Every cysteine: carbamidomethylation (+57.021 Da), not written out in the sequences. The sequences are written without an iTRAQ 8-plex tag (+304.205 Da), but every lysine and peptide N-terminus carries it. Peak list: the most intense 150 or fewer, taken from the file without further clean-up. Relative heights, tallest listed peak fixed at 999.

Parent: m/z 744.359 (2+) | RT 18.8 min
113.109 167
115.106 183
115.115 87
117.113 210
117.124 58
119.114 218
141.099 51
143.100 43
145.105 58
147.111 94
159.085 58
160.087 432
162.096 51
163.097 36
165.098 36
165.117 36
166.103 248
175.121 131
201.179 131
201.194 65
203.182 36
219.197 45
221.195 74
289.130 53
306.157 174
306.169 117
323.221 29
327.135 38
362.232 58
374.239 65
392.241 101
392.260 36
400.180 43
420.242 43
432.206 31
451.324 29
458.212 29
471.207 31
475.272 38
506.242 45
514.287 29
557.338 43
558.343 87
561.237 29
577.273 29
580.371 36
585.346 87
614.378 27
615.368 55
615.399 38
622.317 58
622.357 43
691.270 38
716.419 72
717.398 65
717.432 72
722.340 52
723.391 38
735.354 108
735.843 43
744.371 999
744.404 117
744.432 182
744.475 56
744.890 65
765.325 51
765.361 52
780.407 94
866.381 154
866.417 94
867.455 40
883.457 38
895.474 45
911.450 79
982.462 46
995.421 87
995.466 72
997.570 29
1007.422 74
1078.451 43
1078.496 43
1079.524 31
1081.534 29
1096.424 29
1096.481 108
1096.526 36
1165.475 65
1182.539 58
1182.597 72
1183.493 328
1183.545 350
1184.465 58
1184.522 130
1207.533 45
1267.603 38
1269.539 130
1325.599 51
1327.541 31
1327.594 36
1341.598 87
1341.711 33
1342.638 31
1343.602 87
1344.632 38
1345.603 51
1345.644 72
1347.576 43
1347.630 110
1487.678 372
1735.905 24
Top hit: STETGMAAEMR, confident, 99%
Formula: C52[13C]7H102N17[15N]O22S2
Calculated monoisotopic mass: 1486.7063 Da
Bond coverage: 9 of 10
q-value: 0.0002
Source protein: Regulating synaptic membrane exocytosis 1 (RIMS1, A0ABI7Y098)
Protein positions: 1469-1479
Taxon: Felis catus
Neutral mass: 1486.703 Da
Order not shown by the fragments: A8-E9
Annotation: 119.114 reporter ion, 117.113 reporter ion, 115.106 reporter ion, 306.157 y2+, 113.109 reporter ion, 866.381 y8+, 175.121 y1+, 735.354 precursor-H2O++, 1096.481 y10+, 392.241 b1+, 780.407 b5+, 115.115 reporter ion, 995.421 y9+, 911.450 b6+, 1182.539 b9+, 289.130 y2-NH3+, 765.325 y7+, 982.462 b7+, 506.242 y4+, 1078.451 y10-H2O+, 735.843 precursor-NH3++, 475.272 b2-H2O+, 723.391 b4+, 577.273 y5+

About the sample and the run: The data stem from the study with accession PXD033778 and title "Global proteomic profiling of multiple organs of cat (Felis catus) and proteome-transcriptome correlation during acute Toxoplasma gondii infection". The sample derives from Felis catus. Sample conditions: time: 7 days post-infection. The digest was prepared with trypsin. MS instrument: TripleTOF 5600.